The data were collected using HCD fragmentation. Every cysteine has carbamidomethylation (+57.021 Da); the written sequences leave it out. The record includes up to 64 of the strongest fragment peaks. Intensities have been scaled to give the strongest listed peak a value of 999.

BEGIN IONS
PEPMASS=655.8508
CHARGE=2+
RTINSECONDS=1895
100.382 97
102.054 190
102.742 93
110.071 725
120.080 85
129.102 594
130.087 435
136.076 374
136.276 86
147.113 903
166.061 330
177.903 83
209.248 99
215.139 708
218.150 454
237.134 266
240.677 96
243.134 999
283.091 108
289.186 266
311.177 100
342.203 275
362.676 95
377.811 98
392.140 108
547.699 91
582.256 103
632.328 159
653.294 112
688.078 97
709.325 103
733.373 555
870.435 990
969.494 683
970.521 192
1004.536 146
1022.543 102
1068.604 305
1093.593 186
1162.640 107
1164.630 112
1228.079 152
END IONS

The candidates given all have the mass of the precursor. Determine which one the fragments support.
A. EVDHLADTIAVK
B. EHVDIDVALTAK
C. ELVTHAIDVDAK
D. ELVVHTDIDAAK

Result: D, ELVVHTDIDAAK. Matches (b and y ions) = 1 for A, 3 for B, 5 for C and 9 for D.

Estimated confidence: 0.99
Ions assigned: 102.054 (a1); 110.071 (H immonium); 129.102 (y1-H2O); 130.087 (y1-NH3); 147.113 (y1); 215.139 (a2); 218.150 (y2); 237.134 (internal VH); 243.134 (b2); 289.186 (y3); 342.203 (b3); 632.328 (y6); 733.373 (y7); 870.435 (y8); 969.494 (y9); 1164.630 (y11-NH3)